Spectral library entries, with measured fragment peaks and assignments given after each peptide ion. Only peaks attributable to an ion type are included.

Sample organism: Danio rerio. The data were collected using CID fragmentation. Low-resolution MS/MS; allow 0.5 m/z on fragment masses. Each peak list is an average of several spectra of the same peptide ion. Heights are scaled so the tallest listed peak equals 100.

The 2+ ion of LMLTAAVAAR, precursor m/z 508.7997
175.00 5 y1
217.00 21 a2
246.00 25 y2
317.20 24 y3
358.20 11 b3
416.40 35 y4
441.20 5 b4-H2O
459.20 14 b4
487.40 59 y5
499.80 98 precursor-H2O^2
530.40 26 b5
531.40 9 b5+i
558.40 31 y6
559.40 10 y6+i
583.40 15 b6-H2O
601.40 11 b6
659.40 44 y7
682.40 11 b7-H2O
700.60 10 b7
772.60 100 y8
773.60 39 y8+i
ID confidence: near certain

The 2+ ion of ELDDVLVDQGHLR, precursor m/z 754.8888
288.20 7 y2
425.40 8 y3
455.20 24 b4-H2O
482.40 14 y4
518.80 15 y9^2
554.40 21 b5-H2O
572.20 13 b5
576.40 12 y10^2
593.40 17 y5-NH3
594.40 7 y5-NH3+i
610.40 75 y5
667.40 17 b6-H2O
685.60 30 b6
725.40 60 y6
726.40 32 y6+i
746.00 100 precursor-H2O^2
766.40 12 b7-H2O
784.40 9 b7
824.40 45 y7
937.60 48 y8
1036.60 11 y9
1203.60 7 b11-H2O
1334.80 6 b12
ID confidence: near certain